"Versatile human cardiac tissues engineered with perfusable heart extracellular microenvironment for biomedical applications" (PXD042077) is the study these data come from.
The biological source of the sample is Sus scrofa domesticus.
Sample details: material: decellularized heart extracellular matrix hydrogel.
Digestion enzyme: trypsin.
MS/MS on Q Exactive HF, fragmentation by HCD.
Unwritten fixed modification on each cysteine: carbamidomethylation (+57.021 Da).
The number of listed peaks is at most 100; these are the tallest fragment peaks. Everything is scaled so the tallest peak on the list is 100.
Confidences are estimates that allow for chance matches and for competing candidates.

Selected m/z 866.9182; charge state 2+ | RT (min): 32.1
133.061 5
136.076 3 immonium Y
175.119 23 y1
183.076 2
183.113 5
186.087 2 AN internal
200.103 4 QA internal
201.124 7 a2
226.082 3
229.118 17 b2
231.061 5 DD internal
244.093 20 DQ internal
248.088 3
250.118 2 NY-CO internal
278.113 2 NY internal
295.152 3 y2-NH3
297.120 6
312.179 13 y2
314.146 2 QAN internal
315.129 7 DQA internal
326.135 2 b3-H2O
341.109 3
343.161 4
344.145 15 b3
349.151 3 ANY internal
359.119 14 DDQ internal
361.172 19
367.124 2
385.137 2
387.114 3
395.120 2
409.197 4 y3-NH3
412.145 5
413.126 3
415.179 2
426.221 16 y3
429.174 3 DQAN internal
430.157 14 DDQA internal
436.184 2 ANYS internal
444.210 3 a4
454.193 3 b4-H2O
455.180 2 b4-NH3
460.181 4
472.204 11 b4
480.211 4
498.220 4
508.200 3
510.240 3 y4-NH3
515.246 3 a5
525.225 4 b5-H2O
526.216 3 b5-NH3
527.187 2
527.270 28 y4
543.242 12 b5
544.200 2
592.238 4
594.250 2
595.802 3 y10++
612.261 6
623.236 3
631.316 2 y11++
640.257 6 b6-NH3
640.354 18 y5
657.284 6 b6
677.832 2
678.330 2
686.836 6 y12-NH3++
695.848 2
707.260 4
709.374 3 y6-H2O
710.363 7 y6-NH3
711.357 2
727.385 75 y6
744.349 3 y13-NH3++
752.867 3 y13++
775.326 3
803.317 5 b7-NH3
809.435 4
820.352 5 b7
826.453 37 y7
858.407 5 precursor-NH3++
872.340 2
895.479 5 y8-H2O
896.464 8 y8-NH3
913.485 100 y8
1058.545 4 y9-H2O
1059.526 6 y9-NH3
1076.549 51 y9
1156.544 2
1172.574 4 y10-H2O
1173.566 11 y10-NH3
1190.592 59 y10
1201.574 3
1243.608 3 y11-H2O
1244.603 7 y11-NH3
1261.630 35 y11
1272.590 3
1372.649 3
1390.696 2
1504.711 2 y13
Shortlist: {"LDDQANYSVSLTNHR": "99%"}
Formula: C72H113N23O27
Theoretical neutral mass: 1731.8176 Da
Explained intensity: 84%
Bond coverage: 13 of 14
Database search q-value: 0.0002
Precursor neutral mass: 1731.822 Da
Order not fixed by the main ion series: L1-D2